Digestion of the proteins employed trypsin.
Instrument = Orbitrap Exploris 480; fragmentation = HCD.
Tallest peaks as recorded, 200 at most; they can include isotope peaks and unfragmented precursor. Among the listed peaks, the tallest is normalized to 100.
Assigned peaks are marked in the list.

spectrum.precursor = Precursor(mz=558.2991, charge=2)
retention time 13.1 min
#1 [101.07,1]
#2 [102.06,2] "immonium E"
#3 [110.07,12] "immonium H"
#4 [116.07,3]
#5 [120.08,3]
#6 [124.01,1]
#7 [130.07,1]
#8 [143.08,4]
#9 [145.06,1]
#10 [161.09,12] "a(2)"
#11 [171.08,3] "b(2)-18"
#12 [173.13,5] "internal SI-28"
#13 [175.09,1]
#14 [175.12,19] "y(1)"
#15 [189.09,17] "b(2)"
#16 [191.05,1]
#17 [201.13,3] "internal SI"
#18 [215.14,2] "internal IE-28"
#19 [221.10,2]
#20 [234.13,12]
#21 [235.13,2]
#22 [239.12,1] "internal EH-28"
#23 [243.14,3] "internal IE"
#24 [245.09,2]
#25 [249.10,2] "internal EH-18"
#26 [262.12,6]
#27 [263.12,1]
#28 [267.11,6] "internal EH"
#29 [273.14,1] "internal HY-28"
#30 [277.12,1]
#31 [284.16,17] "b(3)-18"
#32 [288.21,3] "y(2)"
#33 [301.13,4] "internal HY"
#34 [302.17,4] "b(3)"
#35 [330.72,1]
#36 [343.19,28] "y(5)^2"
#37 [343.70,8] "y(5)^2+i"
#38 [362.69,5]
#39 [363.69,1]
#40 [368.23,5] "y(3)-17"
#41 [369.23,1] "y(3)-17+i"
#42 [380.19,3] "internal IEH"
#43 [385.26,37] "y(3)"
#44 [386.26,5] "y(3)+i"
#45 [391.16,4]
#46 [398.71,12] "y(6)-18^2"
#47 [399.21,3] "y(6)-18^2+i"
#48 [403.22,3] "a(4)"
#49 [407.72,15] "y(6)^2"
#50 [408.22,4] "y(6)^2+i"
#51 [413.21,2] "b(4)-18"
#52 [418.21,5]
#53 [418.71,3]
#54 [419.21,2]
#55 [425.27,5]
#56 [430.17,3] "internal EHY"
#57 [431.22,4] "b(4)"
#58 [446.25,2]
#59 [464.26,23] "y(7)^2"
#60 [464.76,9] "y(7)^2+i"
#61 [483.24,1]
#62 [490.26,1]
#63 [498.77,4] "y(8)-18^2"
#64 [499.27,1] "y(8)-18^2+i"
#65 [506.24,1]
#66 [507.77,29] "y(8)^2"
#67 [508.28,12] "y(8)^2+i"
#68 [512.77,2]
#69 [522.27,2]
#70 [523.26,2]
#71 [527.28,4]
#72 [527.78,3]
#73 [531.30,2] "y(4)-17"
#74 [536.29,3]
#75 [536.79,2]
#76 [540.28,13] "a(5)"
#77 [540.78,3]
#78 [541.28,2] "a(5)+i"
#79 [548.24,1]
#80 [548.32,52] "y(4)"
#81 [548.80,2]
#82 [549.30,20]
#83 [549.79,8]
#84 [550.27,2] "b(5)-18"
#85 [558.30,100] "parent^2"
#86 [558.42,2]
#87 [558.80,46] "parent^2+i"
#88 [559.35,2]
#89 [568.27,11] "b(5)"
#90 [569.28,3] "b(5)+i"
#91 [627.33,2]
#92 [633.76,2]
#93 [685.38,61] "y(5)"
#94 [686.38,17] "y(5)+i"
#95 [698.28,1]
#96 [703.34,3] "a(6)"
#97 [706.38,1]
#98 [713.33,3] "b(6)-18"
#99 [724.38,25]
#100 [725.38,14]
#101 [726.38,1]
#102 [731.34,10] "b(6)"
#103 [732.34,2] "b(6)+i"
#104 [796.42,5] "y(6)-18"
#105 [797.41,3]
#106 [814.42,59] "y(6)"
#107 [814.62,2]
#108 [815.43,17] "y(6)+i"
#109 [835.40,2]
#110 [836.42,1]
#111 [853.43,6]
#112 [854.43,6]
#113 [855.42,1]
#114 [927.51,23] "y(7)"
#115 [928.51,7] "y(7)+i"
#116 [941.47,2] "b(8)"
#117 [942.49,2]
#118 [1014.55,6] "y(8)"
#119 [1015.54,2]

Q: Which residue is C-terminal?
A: Arginine, symbol R.

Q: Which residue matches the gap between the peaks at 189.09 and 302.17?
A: It works out to 113.08, which fits leucine or isoleucine (L/I) (residue mass 113.08).

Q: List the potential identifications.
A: TSIEHYPIR 99%
Probable second peptide in the scan: NFEPSDHLR, 2+, precursor 557.77. Ions: 262.12: b(2); 391.16: b(3); 425.27: y(3); 627.33: y(5); 724.38: y(6); 853.43: y(7)